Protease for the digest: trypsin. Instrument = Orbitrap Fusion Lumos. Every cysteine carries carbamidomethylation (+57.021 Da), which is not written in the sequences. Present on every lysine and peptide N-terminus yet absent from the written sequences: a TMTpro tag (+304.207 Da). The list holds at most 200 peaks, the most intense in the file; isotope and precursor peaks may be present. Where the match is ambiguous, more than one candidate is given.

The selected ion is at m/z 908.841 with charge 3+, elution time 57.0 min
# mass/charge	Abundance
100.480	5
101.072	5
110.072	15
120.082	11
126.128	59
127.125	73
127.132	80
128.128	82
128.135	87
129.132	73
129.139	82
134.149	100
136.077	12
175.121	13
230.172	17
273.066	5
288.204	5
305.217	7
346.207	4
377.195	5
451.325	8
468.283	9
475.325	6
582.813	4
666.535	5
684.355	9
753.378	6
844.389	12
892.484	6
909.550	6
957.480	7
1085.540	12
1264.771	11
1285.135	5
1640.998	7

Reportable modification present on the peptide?
No modification to report.

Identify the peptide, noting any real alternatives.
{"YTDCLQLYVNSTLKELR": "99%"}

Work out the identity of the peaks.
175.12: y1, 288.20: y2, 1264.77: y8, 468.28: b1, 684.36: b3, 844.39: b4, 957.48: b5, 1085.54: b6, 101.07: immonium Q, 136.08: immonium Y, 305.22: cleaved tag, 126.13: tag reporter, 127.13: tag reporter, 127.13: tag reporter, 128.13: tag reporter, 128.14: tag reporter, 129.13: tag reporter, 129.14: tag reporter, 134.15: tag reporter

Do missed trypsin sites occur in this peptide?
1 missed, following K14.

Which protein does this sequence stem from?
Reticulon-1 (Rtn1, Q8K0T0), residues 679 to 695.